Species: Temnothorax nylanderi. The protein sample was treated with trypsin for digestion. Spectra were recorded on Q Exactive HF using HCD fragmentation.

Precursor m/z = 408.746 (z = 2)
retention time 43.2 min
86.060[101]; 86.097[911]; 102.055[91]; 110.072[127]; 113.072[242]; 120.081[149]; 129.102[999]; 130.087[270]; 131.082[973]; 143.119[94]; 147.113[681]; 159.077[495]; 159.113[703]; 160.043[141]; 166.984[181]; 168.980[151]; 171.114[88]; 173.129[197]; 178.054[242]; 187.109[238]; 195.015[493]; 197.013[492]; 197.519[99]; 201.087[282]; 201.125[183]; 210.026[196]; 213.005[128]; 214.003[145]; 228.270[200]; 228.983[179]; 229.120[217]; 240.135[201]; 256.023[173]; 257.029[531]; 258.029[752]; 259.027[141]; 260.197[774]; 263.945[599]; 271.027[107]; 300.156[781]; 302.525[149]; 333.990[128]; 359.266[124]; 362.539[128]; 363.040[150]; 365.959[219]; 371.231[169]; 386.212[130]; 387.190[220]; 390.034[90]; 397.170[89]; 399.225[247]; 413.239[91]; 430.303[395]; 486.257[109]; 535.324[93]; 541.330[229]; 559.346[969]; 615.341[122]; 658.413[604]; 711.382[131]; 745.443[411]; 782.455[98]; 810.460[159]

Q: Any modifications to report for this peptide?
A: No, none to report.

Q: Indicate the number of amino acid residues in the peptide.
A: It has 8 residues.

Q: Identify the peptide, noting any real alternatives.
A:
1. ASVEAVIK - confident, 99%

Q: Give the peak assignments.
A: 129.102 y1-H2O+, 131.082 a2+, 559.346 y5+, 86.097 immonium L/I, 300.156 internal VEA, 260.197 y2+, 147.113 y1+, 658.413 y6+, 159.077 b2+, 745.443 y7+, 430.303 y4+, 130.087 y1-NH3+, 399.225 internal VEAV, 541.330 y5-H2O+, 387.190 b4+, 240.135 b3-H2O+, 359.266 y3+, 413.239 internal EAVI, 102.055 immonium E

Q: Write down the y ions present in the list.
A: y1, y2, y3, y4, y5, y6 and y7.

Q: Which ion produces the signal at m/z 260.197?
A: The ion y2+ gives the peak at m/z 260.197; it corresponds to the last 2 residues (IK), charge 1+.